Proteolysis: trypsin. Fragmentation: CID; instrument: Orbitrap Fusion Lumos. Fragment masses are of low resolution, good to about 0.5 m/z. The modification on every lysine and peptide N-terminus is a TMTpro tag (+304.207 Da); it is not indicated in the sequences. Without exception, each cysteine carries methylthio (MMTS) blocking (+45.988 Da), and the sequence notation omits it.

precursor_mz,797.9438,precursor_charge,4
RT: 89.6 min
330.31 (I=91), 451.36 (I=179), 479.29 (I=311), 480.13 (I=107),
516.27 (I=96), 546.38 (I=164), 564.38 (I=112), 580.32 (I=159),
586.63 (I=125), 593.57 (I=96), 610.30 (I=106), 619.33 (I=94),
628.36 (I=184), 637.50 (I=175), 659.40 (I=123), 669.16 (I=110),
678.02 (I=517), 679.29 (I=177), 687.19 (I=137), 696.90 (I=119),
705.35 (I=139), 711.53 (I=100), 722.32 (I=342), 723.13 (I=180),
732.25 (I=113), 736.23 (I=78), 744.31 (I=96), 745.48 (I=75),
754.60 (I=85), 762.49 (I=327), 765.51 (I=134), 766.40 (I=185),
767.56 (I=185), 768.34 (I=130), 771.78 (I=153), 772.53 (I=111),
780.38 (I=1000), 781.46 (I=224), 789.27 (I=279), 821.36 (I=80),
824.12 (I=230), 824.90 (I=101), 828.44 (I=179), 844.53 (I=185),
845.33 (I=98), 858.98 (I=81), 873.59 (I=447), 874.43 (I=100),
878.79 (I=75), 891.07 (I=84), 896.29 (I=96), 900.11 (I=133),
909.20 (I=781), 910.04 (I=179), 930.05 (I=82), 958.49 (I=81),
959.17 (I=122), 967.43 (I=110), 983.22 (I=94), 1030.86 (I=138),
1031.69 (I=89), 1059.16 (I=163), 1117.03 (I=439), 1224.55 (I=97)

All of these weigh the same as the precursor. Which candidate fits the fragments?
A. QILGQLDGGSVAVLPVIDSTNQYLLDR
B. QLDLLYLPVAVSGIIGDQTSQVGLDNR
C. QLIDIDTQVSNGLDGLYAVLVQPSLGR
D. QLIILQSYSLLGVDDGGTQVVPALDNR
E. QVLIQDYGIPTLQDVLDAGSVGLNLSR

Choice A (QILGQLDGGSVAVLPVIDSTNQYLLDR).

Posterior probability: 0.99
Peaks accounted for: 516.27 is y4 | 679.29 is y5 | 1224.55 is y10 | 767.56 is y13^2 | 824.12 is y14^2 | 873.59 is y15^2 | 909.20 is y16^2 | 958.49 is y17^2 | 1030.86 is y19^2 | 1059.16 is y20^2 | 1117.03 is y21^2 | 546.38 is b2 | 659.40 is b3 | 844.53 is b5 | 479.29 is b6^2 | 828.44 is b14^2 | 983.22 is b17^2